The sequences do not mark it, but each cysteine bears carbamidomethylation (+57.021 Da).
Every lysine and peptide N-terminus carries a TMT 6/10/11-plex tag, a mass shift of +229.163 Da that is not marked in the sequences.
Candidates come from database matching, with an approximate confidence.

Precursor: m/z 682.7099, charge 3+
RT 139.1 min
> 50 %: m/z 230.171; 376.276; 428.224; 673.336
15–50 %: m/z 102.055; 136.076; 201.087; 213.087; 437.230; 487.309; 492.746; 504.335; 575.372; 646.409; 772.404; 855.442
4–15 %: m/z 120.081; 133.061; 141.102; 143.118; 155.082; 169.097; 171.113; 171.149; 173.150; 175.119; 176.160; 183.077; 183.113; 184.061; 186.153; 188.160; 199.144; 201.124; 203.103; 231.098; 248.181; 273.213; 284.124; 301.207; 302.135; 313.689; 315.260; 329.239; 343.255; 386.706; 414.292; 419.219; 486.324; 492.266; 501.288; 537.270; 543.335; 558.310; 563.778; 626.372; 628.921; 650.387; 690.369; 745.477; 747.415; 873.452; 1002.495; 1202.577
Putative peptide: VGDGDVTEAEVVAAQK - 0.99
PTMs: only the fixed ones | Molecular formula: C82[13C]8H150N20[15N]2O31 | Monoisotopic mass: 2045.1046 Da | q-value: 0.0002 | Neutral mass: 2045.108 Da
Fragment annotation: 230.171 intact tag | 376.276 y_1 | 673.336 b_5 | 575.372 y_3 | 504.335 y_2 | 772.404 b_6 | 646.409 y_4 | 855.442 b_7-18 | 487.309 y_2-17 | 102.055 imm. E | 1002.495 b_8 | 501.288 b_3 | 873.452 b_7 | 284.124 int(TEA-18) | 745.477 y_5 | 329.239 b_1 | 486.324 y_2-18 | 302.135 int(TEA) | 1202.577 b_10 | 558.310 b_4

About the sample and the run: In terms of species, the sample is from Emiliania huxleyi. Cells sonicated in SDS buffer, FASP/on-filter tryptic digest, TMT labelling, C18 desalting; nanoLC (EASY-nLC 1000, C18, 4 h gradient) on Q Exactive HF. Digestion was done with trypsin. The peptide ions were fragmented by HCD; the mass spectrometer was Q Exactive HF.